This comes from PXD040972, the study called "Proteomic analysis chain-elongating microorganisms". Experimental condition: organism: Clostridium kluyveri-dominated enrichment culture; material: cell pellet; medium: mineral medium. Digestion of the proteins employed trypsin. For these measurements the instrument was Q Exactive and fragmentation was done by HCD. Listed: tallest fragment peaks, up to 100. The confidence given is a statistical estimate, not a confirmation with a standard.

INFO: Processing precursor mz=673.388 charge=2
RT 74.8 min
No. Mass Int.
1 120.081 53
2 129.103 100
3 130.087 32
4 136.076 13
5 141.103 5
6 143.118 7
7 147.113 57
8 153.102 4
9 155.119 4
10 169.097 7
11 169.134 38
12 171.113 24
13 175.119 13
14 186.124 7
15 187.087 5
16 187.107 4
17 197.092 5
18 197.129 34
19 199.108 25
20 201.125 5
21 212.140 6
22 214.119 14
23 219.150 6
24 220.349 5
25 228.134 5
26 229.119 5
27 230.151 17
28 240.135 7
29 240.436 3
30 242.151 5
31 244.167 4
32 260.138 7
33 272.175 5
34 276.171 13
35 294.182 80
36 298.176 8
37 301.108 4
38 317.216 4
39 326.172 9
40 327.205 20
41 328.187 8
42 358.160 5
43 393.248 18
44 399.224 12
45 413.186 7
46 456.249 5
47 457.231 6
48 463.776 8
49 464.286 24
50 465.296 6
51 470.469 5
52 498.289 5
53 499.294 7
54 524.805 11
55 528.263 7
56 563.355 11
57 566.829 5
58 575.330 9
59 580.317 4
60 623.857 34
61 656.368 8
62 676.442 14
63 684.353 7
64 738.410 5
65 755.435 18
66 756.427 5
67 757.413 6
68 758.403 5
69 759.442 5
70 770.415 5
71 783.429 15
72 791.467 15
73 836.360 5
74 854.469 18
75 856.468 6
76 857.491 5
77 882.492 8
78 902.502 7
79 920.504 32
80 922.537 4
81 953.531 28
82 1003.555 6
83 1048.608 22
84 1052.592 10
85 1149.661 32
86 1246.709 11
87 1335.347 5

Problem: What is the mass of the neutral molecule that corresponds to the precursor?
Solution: It comes to 1344.761 Da, via (m/z − 1.00728) × 2.

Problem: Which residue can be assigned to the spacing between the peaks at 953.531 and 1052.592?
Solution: Spacing 99.061 -> valine (V), residue mass 99.068.

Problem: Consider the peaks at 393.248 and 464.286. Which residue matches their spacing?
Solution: The gap is 71.038, which matches alanine (A), residue mass 71.037.

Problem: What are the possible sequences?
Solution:
#1 VPTKEDLVAVFK, high

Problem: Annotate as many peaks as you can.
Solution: 120.081 (immonium F), 129.103 (y1-H2O), 130.087 (y1-NH3), 143.118 (int. VA-CO), 147.113 (y1), 169.134 (a2), 171.113 (int. VA), 197.129 (b2), 199.108 (int. PT), 201.125 (int. DL-CO), 212.140 (int. TK-H2O), 229.119 (int. DL), 230.151 (int. TK), 276.171 (y2-H2O), 294.182 (y2), 298.176 (b3), 327.205 (int. PTK), 328.187 (int. DLV), 358.160 (int. EDL), 393.248 (y3), 399.224 (int. DLVA), 456.249 (int. PTKE), 457.231 (int. EDLV), 464.286 (y4), 524.805 (y9++), 563.355 (y5), 575.330 (y10++), 623.857 (y11++), 676.442 (y6), 684.353 (int. PTKEDL), 755.435 (a7), 783.429 (b7), 791.467 (y7), 882.492 (b8), 902.502 (y8-H2O), 920.504 (y8), 953.531 (b9), 1048.608 (y9), 1052.592 (b10), 1149.661 (y10), 1246.709 (y11)

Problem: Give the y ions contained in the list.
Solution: y1, y2, y3, y4, y5, y6, y7, y8, y9, y10 and y11.

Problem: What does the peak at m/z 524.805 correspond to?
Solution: The peak at m/z 524.805 comes from y9++, that is, the last 9 residues (KEDLVAVFK), charge 2+.